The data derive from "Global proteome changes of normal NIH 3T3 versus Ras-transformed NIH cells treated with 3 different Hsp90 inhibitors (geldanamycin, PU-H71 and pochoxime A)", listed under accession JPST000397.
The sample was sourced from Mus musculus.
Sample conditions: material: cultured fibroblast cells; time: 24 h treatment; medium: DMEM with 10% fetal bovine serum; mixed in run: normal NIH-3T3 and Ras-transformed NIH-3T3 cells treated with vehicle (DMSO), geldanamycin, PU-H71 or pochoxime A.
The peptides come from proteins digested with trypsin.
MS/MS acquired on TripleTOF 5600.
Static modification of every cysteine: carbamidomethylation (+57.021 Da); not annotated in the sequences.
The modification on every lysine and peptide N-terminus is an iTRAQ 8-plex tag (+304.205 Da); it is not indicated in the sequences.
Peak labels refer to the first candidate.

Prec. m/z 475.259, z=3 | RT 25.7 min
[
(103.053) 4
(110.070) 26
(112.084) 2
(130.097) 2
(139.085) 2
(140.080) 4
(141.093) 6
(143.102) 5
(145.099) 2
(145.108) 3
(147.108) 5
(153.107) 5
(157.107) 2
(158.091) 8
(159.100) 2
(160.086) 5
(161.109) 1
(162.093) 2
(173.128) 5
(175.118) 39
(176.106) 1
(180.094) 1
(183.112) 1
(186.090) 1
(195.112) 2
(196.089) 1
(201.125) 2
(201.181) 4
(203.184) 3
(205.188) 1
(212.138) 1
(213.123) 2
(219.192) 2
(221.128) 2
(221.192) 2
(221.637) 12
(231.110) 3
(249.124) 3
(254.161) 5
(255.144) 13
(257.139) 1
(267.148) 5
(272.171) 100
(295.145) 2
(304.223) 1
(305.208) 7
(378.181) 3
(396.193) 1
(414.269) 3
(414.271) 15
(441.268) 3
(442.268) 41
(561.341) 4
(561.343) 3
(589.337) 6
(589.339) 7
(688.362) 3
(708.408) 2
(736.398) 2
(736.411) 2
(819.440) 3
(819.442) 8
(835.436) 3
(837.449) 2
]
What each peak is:
ion	m/z
y(1)+	175.12
y(2)+	272.17
y(6)+	688.36
y(7)+	835.44
b(1)+	442.27
b(1)++	221.64
b(2)+	589.34
b(3)+	736.41
b(4)+	837.45
y(1)-H2O+	157.11
y(1)-NH3+	158.09
y(2)-H2O+	254.16
y(2)-NH3+	255.14
b(4)-H2O+	819.44
a(1)+	414.27
a(2)+	561.34
a(3)+	708.41
internal-TV-CO	173.13
internal-TV-H2O	183.11
internal-TV	201.13
internal-FT-CO	221.13
internal-FT-H2O	231.11
internal-FT	249.12
internal-FF-CO	267.15
internal-FF	295.15
internal-FFT-H2O	378.18
internal-FFT	396.19
Imm-H	110.07
Candidate: HFFTVTDPR - 98%
Formula: C59[13C]7H98N17[15N]O17; Bonds covered: 6 of 8; Precursor neutral mass: 1422.755 Da